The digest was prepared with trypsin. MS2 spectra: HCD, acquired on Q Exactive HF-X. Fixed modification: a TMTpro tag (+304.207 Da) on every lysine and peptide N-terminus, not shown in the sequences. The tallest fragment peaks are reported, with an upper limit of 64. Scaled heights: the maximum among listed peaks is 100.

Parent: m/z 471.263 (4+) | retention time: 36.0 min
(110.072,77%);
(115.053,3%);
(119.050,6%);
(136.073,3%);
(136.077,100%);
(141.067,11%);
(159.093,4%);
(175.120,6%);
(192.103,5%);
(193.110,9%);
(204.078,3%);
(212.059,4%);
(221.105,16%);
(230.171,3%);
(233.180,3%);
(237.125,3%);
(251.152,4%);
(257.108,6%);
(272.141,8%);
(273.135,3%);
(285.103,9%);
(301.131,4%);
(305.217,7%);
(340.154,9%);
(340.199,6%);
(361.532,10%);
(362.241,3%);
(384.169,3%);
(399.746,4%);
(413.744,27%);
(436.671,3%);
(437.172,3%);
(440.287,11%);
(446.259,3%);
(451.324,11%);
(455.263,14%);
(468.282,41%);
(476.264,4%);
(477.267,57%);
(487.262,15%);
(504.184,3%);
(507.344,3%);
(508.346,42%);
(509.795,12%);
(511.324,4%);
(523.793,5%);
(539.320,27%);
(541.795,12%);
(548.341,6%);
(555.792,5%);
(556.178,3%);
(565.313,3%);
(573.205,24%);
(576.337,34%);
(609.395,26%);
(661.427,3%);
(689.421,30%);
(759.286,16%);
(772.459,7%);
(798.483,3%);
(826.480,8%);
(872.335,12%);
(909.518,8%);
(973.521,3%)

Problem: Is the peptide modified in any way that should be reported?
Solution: Yes: oxidation on M6.

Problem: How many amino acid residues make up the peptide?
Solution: Peptide length = 11 residues.

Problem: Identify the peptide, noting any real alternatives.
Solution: GDVLHM[Oxidation]HYTGK (99%)

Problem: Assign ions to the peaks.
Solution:
m/z 451.324: y1
m/z 508.346: y2
m/z 609.395: y3
m/z 772.459: y4
m/z 909.518: y5
m/z 455.263: y5 2+
m/z 362.241: b1
m/z 477.267: b2
m/z 576.337: b3
m/z 689.421: b4
m/z 826.480: b5
m/z 413.744: b5 2+
m/z 973.521: b6
m/z 487.262: b6 2+
m/z 555.792: b7 2+
m/z 446.259: y5-H2O 2+
m/z 548.341: a3
m/z 661.427: a4
m/z 798.483: a5
m/z 251.152: int LH
m/z 257.108: int HM[Oxidation]-CO
m/z 273.135: int HY-CO
m/z 285.103: int HM[Oxidation]
m/z 301.131: int HY
m/z 110.072: immonium H
m/z 136.077: immonium Y
m/z 305.217: tag ion

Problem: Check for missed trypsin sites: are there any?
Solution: No missed sites.

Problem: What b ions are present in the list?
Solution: b1, b2, b3, b4, b5, b6 and b7.